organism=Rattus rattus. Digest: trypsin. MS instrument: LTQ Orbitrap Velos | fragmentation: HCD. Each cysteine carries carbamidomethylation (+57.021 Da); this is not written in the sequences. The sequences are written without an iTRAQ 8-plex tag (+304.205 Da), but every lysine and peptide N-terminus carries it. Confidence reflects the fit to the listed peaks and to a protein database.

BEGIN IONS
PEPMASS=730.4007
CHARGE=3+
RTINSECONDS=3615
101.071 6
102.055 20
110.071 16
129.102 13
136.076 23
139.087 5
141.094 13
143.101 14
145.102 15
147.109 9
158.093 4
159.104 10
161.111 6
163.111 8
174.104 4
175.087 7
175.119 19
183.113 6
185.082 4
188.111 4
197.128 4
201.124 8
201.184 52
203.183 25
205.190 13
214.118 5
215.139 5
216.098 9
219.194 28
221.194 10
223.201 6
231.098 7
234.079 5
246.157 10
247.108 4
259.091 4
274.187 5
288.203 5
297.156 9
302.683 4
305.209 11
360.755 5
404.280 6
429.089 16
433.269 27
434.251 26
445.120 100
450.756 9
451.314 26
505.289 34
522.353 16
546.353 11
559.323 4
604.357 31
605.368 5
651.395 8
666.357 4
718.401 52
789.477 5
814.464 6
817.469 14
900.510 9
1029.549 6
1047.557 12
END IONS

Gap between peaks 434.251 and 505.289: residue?
That is a gap of 71.038, so it matches alanine (A) (residue mass 71.037).

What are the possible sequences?
EAVNVTEISQYEAK, 0.99

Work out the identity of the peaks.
{"Imm-Q": 101.071, "Imm-E": 102.055, "Imm-Y": 136.076, "whole tag": 305.209, "b1+": 434.251, "y1+": 451.314, "b2+": 505.289, "y2+": 522.353, "b3+": 604.357, "b3+ M+1": 605.368, "y3+": 651.395, "b4+": 718.401, "a5+": 789.477, "y4+": 814.464, "b5+": 817.469, "b6-H2O+": 900.510, "y6+": 1029.549, "b7+": 1047.557}

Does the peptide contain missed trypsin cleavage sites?
No missed cleavages.

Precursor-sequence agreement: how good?
m/z calculated: 730.4018. Resulting error: -1.6 ppm.

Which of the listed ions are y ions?
y1, y2, y3, y4 and y6.